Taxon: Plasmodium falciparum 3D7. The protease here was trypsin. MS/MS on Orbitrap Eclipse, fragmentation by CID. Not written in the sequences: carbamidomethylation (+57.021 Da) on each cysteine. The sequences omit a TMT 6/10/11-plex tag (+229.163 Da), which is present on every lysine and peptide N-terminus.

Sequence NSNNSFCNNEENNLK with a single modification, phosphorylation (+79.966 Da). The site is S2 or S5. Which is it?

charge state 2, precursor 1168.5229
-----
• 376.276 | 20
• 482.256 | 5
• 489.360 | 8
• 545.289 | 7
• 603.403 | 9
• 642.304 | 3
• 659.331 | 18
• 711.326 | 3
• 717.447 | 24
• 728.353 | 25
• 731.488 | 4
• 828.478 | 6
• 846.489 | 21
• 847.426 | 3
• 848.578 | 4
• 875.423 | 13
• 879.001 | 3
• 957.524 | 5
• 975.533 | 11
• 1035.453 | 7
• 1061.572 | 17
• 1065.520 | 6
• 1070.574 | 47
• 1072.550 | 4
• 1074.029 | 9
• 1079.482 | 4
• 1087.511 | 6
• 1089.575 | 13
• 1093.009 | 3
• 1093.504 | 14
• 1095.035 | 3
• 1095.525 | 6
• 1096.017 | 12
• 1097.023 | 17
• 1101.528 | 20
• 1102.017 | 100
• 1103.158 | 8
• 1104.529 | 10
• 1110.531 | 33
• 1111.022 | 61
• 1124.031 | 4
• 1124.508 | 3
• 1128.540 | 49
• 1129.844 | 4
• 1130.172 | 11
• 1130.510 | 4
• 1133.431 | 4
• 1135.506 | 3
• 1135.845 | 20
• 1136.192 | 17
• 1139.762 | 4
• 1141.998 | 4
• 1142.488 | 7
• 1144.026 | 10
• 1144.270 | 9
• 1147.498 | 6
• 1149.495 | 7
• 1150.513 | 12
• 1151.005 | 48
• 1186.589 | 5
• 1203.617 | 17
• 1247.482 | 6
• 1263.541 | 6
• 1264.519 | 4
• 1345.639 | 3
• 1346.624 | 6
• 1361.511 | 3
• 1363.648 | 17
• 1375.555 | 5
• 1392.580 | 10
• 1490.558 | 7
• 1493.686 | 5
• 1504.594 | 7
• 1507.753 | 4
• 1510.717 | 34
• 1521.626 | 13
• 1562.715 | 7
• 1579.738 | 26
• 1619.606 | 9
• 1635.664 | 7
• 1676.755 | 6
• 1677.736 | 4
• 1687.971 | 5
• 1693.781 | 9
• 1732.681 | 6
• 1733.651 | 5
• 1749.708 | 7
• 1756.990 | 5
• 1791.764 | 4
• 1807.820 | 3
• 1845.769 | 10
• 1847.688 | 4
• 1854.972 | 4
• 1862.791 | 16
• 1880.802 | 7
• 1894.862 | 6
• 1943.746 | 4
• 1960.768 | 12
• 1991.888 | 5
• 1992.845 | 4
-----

The site is S5, that is, NSNNS(+79.97)FCNNEENNLK. For b4 at 659.331 and y12 at 1791.764, S5 gives a match and placement on S2 gives none.

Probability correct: 99%
Interpreted peaks:
376.276: y1
489.360: y2
603.403: y3
717.447: y4
846.489: y5
975.533: y6
1089.575: y7
1203.617: y8
1363.648: y9
1510.717: y10
1791.764: y12
1992.845: y14
545.289: b3
659.331: b4
1133.431: b7
1247.482: b8
1361.511: b9
1490.558: b10
1619.606: b11
1733.651: b12
1847.688: b13
1960.768: b14
828.478: y5-H2O
957.524: y6-H2O
1072.550: y7-NH3
1186.589: y8-NH3
1345.639: y9-H2O
1346.624: y9-NH3
1493.686: y10-NH3
1579.738: y11-H3PO4
1693.781: y12-H3PO4
1807.820: y13-H3PO4
1894.862: y14-H3PO4
642.304: b4-NH3
728.353: b5-H3PO4
875.423: b6-H3PO4
1035.453: b7-H3PO4
1149.495: b8-H3PO4
1263.541: b9-H3PO4
1392.580: b10-H3PO4
1521.626: b11-H3PO4
1635.664: b12-H3PO4
1749.708: b13-H3PO4
1862.791: b14-H3PO4
1943.746: b14-NH3